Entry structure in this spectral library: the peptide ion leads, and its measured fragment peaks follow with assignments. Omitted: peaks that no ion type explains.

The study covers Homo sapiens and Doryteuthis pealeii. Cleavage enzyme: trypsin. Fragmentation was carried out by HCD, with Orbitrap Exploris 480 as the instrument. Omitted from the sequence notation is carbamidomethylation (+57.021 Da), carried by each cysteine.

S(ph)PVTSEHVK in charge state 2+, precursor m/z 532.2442
```text
129.1019	0.100 "y1-H2O"
130.0859	0.085 "y1-NH3"
147.1124	0.183 "y1"
167.0810	0.157 "b2-H3PO4"
169.1330	0.126 "int(PV-CO)"
197.1279	0.059 "int(PV)"
237.1339	0.037 "int(HV)"
246.1805	0.089 "y2"
266.1492	0.955 "b3-H3PO4"
360.6680	0.098 "b7-H3PO4++"
364.1257	0.087 "b3"
367.1971	0.039 "b4-H3PO4"
383.2390	0.100 "y3"
439.7390	0.042 "y8-H2O++"
448.7439	0.182 "y8++"
455.1871	0.128 "int(TSEH)"
483.2548	0.577 "parent-H3PO4++"
512.2815	0.035 "y4"
583.2707	0.040 "b6-H3PO4"
599.3130	0.168 "y5"
682.3502	0.053 "y6-H2O"
700.3602	1.000 "y6"
720.3284	0.130 "b7-H3PO4"
799.4281	0.204 "y7"
819.3963	0.044 "b8-H3PO4"
896.4804	0.047 "y8"
```
Estimated probability: 99%

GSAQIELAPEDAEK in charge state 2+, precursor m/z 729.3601
```text
198.0870	0.248 "b3-H2O"
199.1072	0.128 "int(PE-CO)"
200.1027	0.197 "int(AQ)"
227.1024	0.228 "int(PE)"
326.1460	0.106 "b4-H2O"
342.1290	0.113 "int(PED)"
344.1562	0.216 "b4"
347.1924	0.112 "y3"
413.1669	0.125 "int(APED)"
457.2414	0.092 "b5"
462.2200	0.119 "y4"
542.2100	0.120 "int(PEDAE)"
688.3139	1.000 "y6"
759.3516	0.502 "y7"
872.4312	0.273 "y8"
983.4683	0.123 "y9-H2O"
1001.4778	0.562 "y9"
1114.5612	0.312 "y10"
```
Estimated probability: 99%

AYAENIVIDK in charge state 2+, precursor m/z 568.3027
```text
129.1021	0.690 "y1-H2O"
130.0862	0.435 "y1-NH3"
136.0756	1.000 "immonium Y"
147.1126	0.642 "y1"
207.1127	0.969 "a2"
235.1075	0.428 "b2"
262.1393	0.411 "y2"
315.1296	0.202 "int(AEN)"
375.2235	0.204 "y3"
428.2148	0.166 "int(AENI)"
474.2932	0.165 "y4"
830.4600	0.178 "y7"
901.4976	0.469 "y8"
```
Estimated probability: 99%

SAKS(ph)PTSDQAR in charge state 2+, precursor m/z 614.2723
```text
131.0815	0.065 "a2"
159.0765	0.052 "b2"
175.1190	0.061 "y1"
200.1394	0.073 "int(AK)"
246.1560	0.018 "y2"
269.1609	0.049 "b3-H2O"
287.1715	0.138 "b3"
296.1007	0.028 "int(KS(ph))"
356.1928	0.226 "b4-H3PO4"
374.2151	0.153 "y3"
387.6906	0.031 "y7++"
422.2014	0.104 "y8-H3PO4++"
454.1697	0.041 "b4"
486.2491	0.166 "y9-H3PO4++"
489.2417	0.035 "y4"
521.7667	0.017 "y10-H3PO4++"
535.2373	0.134 "y9++"
565.2836	0.247 "parent-H3PO4++"
570.7562	0.024 "y10++"
576.2742	0.062 "y5"
605.2657	0.024 "parent-H2O++"
677.3216	0.065 "y6"
757.3533	0.029 "y7-NH3"
774.3740	0.878 "y7"
843.3951	1.000 "y8-H3PO4"
923.3614	0.038 "y8-H2O"
941.3725	0.076 "y8"
971.4911	0.032 "y9-H3PO4"
```
Estimated probability: 99%